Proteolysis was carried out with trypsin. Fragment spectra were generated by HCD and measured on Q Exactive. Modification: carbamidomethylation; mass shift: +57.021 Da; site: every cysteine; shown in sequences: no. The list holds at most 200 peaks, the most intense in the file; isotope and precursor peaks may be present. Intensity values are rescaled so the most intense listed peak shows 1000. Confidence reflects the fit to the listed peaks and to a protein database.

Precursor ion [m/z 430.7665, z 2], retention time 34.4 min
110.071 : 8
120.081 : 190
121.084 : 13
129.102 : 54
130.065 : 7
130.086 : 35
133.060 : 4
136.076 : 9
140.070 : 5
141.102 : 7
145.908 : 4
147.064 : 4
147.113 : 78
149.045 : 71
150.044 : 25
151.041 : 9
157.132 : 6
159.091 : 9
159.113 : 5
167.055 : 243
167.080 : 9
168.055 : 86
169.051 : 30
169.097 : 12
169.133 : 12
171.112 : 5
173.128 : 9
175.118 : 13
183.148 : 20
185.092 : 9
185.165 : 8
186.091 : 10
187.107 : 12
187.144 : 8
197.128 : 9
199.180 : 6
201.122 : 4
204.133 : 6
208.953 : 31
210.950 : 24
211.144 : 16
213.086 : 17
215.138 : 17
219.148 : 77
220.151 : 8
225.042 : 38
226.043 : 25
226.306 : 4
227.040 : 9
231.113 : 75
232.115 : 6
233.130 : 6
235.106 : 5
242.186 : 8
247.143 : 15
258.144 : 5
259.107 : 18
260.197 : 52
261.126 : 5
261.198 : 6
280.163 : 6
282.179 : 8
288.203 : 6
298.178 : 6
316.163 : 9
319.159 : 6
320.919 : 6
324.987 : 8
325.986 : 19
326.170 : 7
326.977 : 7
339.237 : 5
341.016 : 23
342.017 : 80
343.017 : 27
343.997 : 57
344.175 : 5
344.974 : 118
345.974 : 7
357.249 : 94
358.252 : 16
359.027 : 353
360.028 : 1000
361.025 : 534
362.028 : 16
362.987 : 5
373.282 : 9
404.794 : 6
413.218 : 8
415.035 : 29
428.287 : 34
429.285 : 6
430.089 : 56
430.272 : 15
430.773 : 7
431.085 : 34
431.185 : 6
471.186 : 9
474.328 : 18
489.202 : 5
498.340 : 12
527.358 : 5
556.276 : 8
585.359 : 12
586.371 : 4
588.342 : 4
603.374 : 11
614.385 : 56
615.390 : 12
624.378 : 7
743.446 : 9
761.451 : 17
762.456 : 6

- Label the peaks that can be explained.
  120.081	Imm-F
121.084	Imm-F isotope
129.102	y1-18
130.086	y1-17
147.113	y1
219.148	a2
220.151	a2 isotope
242.186	y2-18
247.143	b2
260.197	y2
261.198	y2 isotope
316.163	b3-18
339.237	y3-18
357.249	y3
358.252	y3 isotope
428.287	y4
527.358	y5
614.385	y6
615.390	y6 isotope
743.446	y7-18
761.451	y7
762.456	y7 isotope

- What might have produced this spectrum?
  VFSVAPLK, very high

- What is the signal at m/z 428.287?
  mz=428.287; ion=y4; description=the last 4 residues (APLK), charge 1+

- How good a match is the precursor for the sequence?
  The m/z calculates to 430.7656, so the error is +2.0 ppm.